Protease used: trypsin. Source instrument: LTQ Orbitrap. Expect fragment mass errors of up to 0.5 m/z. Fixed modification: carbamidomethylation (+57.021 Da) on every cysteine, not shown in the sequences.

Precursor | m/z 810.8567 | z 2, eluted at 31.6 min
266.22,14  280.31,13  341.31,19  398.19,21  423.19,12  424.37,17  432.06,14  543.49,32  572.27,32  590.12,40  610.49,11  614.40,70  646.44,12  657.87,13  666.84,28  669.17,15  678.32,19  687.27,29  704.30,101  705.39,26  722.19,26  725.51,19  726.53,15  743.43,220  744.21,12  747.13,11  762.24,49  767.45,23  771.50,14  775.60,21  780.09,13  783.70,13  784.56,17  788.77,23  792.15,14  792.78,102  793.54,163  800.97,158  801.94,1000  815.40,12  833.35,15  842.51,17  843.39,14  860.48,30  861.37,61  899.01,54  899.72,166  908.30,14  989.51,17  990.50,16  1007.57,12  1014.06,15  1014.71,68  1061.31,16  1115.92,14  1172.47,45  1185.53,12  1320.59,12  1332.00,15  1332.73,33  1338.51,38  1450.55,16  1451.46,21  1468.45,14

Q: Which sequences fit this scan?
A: QCCGTDGVEANYIK[Label:13C(6)]
Assignment confidence: 99%

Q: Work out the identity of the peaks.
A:
801.94  prec-H2O++
743.43  y6
899.72  y8
704.30  b6-H2O
614.40  y5
1014.71  y9
861.37  b8-NH3
762.24  b7-NH3
1172.47  y11
590.12  b5-NH3
1338.51  b12-NH3
1332.73  y12
543.49  y4
860.48  b8-H2O
666.84  y12++
722.19  b6
1451.46  b13-NH3

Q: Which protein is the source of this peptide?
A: Splicing factor 3B subunit 1 (Sf3b1, Q99NB9), residues 794 to 807.

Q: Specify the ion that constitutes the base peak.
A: At m/z 801.94 the ion is prec-H2O++, which denotes the whole peptide after loss of water.

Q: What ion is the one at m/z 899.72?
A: m/z 899.72 is due to y8, that is, the last 8 residues (GVEANYIK), charge 1+.

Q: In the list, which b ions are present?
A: b6.